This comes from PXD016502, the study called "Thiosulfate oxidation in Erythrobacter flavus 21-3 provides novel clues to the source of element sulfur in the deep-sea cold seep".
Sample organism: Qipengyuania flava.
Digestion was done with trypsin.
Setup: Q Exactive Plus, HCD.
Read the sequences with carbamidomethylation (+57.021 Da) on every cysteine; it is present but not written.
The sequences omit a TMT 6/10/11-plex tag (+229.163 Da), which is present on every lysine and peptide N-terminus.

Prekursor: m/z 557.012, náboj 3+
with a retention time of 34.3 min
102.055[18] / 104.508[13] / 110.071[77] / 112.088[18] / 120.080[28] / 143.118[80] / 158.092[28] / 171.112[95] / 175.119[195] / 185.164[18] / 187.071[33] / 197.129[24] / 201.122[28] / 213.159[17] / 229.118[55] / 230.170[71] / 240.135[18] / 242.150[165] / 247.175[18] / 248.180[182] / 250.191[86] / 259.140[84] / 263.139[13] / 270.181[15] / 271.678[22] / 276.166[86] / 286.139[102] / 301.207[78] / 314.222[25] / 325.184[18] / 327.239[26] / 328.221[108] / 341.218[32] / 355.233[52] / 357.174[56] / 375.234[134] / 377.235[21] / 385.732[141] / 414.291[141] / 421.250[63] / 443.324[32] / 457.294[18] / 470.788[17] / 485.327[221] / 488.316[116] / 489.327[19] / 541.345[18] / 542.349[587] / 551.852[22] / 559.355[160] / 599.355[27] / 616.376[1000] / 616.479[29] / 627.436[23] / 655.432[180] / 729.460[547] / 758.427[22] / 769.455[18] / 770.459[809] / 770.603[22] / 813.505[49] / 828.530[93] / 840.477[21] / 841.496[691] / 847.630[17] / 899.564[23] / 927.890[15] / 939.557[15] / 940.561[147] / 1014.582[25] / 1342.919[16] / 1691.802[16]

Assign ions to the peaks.
112.088 [imm(R-NH3)], 143.118 [int(GI-CO)], 158.092 [y1-NH3], 171.112 [int(GI)], 175.119 [y1], 185.164 [int(VL-CO)], 187.071 [int(DA)], 201.122 [int(VT)], 213.159 [int(VL)], 229.118 [int(ID)], 230.170 [tag ion], 242.150 [int(IAG)], 259.140 [y2-NH3], 270.181 [int(VLG)], 276.166 [y2], 286.139 [int(GID)], 301.207 [b1], 341.218 [int(AVLG)], 355.233 [int(IAGI)], 357.174 [int(AGID)], 375.234 [y3], 414.291 [b2], 485.327 [b3], 488.316 [y4], 541.345 [y5-H2O], 542.349 [b4], 559.355 [y5], 599.355 [y6-NH3], 616.376 [y6], 627.436 [a5], 655.432 [b5], 729.460 [y7], 770.459 [b6], 813.505 [a7], 828.530 [y8], 841.496 [b7], 899.564 [y9], 940.561 [b8]

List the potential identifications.
AIAGIDAVLGALVTR (firm)

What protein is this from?
Argininosuccinate lyase (argH, A0A3T1CH22), residues 137 to 151.